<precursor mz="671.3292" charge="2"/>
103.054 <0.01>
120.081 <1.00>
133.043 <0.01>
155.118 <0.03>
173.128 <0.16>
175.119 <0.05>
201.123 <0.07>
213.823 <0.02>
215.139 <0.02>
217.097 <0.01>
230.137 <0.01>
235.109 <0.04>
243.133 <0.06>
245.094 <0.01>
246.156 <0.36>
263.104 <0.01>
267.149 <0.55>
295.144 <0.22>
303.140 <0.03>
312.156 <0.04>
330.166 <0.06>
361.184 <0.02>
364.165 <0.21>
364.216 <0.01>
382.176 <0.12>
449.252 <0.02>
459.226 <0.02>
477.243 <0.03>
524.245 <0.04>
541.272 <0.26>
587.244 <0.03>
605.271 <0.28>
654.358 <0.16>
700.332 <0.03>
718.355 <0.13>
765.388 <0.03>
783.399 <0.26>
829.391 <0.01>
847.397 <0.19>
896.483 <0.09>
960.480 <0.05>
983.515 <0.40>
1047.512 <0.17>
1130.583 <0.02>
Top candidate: FFSIELPM(ox)DAR
Certainty: 0.99
Modifications: oxidation on M8
Monoisotopic mass: 1340.6435 Da
Error: +0.3 ppm
Share of listed intensity explained: 94%
Bond coverage: 8 of 10
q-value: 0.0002
Observed mass: 1340.644 Da
Order taken from the database: P7-M8
Ion assignments: immonium F at 120.081 | SI-CO internal at 173.128 | y1 at 175.119 | SI internal at 201.123 | IE-CO internal at 215.139 | FS-H2O internal at 217.097 | FS internal at 235.109 | IE internal at 243.133 | PM(ox) internal at 245.094 | y2 at 246.156 | a2 at 267.149 | b2 at 295.144 | y5 2+ at 303.140 | SIE-H2O internal at 312.156 | SIE internal at 330.166 | y3 at 361.184 | b3-H2O at 364.165 | b3 at 382.176 | y5-CH4SO at 541.272 | y5 at 605.271 | y6-CH4SO at 654.358 | y6 at 718.355 | y7-CH4SO at 783.399 | y7-H2O at 829.391 | y7 at 847.397 | y8-CH4SO at 896.483 | y8 at 960.480 | y9-CH4SO at 983.515 | y9 at 1047.512 | y10-CH4SO at 1130.583

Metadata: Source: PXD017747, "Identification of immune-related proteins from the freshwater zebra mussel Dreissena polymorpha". The sample originates from Dreissena polymorpha. Proteolysis was carried out with trypsin. Note that the instrument was Q Exactive HF.